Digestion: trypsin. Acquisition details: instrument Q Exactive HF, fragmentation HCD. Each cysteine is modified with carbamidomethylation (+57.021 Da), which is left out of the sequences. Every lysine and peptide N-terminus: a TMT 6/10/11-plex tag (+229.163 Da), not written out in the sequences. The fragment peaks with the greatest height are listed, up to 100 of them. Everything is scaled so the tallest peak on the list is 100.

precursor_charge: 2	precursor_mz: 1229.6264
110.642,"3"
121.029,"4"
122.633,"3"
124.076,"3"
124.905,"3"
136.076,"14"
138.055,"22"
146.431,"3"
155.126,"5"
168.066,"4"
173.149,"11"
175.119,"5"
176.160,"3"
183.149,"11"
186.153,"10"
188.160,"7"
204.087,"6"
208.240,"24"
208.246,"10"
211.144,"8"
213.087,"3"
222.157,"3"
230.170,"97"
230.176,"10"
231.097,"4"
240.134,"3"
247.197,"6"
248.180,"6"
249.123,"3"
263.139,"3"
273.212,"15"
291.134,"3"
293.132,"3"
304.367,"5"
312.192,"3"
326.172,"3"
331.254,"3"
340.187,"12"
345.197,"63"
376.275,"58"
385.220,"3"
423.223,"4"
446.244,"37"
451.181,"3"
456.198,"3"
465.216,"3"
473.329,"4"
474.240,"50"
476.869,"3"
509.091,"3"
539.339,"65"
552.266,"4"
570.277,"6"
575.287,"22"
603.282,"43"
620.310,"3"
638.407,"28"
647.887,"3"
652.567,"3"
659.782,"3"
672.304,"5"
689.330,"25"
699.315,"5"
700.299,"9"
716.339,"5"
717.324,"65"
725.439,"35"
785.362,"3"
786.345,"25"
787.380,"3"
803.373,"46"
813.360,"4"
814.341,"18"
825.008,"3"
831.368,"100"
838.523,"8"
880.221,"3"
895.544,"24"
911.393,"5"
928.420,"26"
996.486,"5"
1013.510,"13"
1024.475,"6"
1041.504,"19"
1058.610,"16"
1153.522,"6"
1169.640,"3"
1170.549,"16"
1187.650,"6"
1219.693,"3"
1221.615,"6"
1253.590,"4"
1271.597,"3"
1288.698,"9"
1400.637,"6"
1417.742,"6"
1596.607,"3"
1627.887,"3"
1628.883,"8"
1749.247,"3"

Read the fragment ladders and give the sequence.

The neutral mass calculated from the precursor m/z 1229.6264 and charge 2+ is 2457.238 Da.

The y series goes from the C-terminus, and its starting value is water plus a proton (19.018):
y1 376.275: +357.257 = K(+229.16)
y2 539.339: +163.064 = Y
y3 638.407: +99.068 = V
y4 725.439: +87.032 = S
y5 838.523: +113.084 = L/I
y6 895.544: +57.021 = G
y7 1058.610: +163.066 = Y
y8 1187.650: +129.040 = E
y9 1288.698: +101.048 = T
y10 1417.742: +129.044 = E
y12 1627.887: +210.145 = possibly L/I + P (order not shown)
The last y ion falls 830.36 short of MH+, which corresponds to an open gap

Beginning at a proton (1.007), read the b ions from the N-terminus:
b1 345.197: +344.190 = D with the terminal +229.16
b2 474.240: +129.043 = E
b3 603.282: +129.042 = E
b4 717.324: +114.042 = N
b5 831.368: +114.044 = N
b6 928.420: +97.052 = P
b7 1041.504: +113.084 = L/I
b8 1170.549: +129.045 = E
b9 1271.597: +101.048 = T
b10 1400.637: +129.040 = E

The peptide DEENNPLETEYGLSVYK is the match, with a theoretical mass of 2457.232 Da. The steps do not tell L from I, so the letters chosen there are not shown by the ladders.

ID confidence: 0.99
Assigned peaks: y1 (376.275), y2 (539.339), y3 (638.407), y4 (725.439), y5 (838.523), y6 (895.544), y7 (1058.610), y8 (1187.650), y9 (1288.698), y10 (1417.742), y12 (1627.887), b1 (345.197), b2 (474.240), b3 (603.282), b4 (717.324), b5 (831.368), b6 (928.420), b7 (1041.504), b8 (1170.549), b9 (1271.597), b10 (1400.637), y8-H2O (1169.640), b4-H2O (699.315), b4-NH3 (700.299), b5-H2O (813.360), b5-NH3 (814.341), b6-NH3 (911.393), b7-NH3 (1024.475), b8-NH3 (1153.522), b9-H2O (1253.590), a2 (446.244), a3 (575.287), a4 (689.330), a5 (803.373), a7 (1013.510), internal-PL-CO (183.149), internal-PL (211.144), internal-ET-H2O (213.087), internal-ET (231.097), internal-VY (263.139), internal-PLE (340.187), internal-TEYG (451.181), internal-PLETE (570.277), imm Y (136.076), tag ion (230.170)